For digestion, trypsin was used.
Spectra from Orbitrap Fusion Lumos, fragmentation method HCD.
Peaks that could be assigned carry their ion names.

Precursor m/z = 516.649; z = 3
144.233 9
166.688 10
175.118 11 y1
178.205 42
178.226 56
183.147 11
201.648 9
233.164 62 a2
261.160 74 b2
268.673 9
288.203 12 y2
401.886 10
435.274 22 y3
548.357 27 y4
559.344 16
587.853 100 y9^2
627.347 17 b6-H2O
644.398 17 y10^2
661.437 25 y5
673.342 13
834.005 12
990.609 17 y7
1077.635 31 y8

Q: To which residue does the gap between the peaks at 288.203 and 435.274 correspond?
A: The residue matching the gap of 147.071 is phenylalanine (F), residue mass 147.068.

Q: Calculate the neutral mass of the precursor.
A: By the relation M = (m/z − 1.00728) × 3, M is 1546.925 Da.

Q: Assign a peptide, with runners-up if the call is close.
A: LFIPSSK[+114.0429]LLFLR
Estimated probability: 99%
Lower-ranked matches: -

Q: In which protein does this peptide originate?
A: Serine/threonine-protein kinase SMG1 (SMG1, Q96Q15), residues 523 to 534.